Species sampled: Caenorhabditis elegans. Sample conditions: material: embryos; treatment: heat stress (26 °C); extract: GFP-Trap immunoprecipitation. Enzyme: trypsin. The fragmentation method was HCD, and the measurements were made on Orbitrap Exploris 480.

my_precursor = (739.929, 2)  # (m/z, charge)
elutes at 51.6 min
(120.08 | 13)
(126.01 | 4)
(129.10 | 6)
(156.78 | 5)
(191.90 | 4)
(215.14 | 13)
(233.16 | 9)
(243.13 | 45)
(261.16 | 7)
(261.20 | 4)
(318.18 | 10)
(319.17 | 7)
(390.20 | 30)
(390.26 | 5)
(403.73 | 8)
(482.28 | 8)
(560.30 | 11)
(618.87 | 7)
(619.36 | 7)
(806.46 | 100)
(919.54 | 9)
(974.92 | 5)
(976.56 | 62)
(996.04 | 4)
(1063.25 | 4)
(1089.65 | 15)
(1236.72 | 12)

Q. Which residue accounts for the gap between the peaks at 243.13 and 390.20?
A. The gap amounts to 147.07; the matching residue is phenylalanine (F) at residue mass 147.07.

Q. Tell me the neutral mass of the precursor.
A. Computed: 1477.843 Da. Method: (m/z − 1.00728) × 2.

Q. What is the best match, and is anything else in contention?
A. LEFLGLPNIHAVR
Match probability: 0.99
Competing matches: none in contention

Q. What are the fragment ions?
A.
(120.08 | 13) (imm(F))
(126.01 | 4) (n/a)
(129.10 | 6) (n/a)
(156.78 | 5) (n/a)
(191.90 | 4) (n/a)
(215.14 | 13) (a(2))
(233.16 | 9) (int FL-CO)
(243.13 | 45) (b(2))
(261.16 | 7) (int FL)
(261.20 | 4) (n/a)
(318.18 | 10) (int FLG)
(319.17 | 7) (n/a)
(390.20 | 30) (b(3))
(390.26 | 5) (n/a)
(403.73 | 8) (y(7)++)
(482.28 | 8) (y(4))
(560.30 | 11) (b(5))
(618.87 | 7) (y(11)++)
(619.36 | 7) (y(11)++ isotope)
(806.46 | 100) (y(7))
(919.54 | 9) (y(8))
(974.92 | 5) (n/a)
(976.56 | 62) (y(9))
(996.04 | 4) (n/a)
(1063.25 | 4) (n/a)
(1089.65 | 15) (y(10))
(1236.72 | 12) (y(11))

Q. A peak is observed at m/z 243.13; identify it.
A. The peak at m/z 243.13 is b(2): the first 2 residues (LE), charge 1+.

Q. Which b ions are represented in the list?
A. b2, b3 and b5.

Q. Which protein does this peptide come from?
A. Phosphatidylinositol-3,5-bisphosphate 3-phosphatase MTMR3 (mtm-3, Q22712), residues 395 to 407.